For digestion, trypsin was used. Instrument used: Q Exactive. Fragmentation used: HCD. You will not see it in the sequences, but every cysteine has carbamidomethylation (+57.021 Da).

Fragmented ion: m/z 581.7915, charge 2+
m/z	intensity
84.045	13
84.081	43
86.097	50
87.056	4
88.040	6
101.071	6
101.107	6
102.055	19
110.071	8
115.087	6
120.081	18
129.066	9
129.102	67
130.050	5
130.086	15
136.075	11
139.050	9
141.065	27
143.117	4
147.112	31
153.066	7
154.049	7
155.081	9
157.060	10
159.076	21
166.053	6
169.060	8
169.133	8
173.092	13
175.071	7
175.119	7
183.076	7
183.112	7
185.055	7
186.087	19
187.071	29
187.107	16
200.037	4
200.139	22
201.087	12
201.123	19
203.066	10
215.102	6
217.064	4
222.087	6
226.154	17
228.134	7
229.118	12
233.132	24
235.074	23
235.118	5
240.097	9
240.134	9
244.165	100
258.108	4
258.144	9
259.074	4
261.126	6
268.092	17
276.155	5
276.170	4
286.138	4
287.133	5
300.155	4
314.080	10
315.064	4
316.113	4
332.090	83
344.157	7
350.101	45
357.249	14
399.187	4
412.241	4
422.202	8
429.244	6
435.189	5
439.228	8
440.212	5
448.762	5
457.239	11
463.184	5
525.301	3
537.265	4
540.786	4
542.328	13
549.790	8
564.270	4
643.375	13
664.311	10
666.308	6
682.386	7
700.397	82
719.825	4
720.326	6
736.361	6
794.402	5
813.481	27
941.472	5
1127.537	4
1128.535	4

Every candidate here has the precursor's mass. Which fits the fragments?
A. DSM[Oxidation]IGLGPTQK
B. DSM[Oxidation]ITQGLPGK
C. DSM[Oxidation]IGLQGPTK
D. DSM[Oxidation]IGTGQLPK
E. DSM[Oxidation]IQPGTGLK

D. Matches (b and y ions) = 7 for A, 6 for B, 7 for C, 10 for D and 6 for E.

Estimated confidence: 0.99
Fragment ions:
147.112 → y1
244.165 → y2
357.249 → y3
542.328 → y5
643.375 → y6
700.397 → y7
813.481 → y8
203.066 → b2
350.101 → b3
463.184 → b4
129.102 → y1-H2O
130.086 → y1-NH3
226.154 → y2-H2O
525.301 → y5-NH3
682.386 → y7-H2O
185.055 → b2-H2O
332.090 → b3-H2O
399.187 → b4-CH4SO
88.040 → a1
175.071 → a2
435.189 → a4
549.790 → precursor-CH4SO++
287.133 → int TGQ
344.157 → int GTGQ
84.045 → Imm-Q-NH3
84.081 → Imm-K-NH3
86.097 → Imm-L/I
101.071 → Imm-Q
101.107 → Imm-K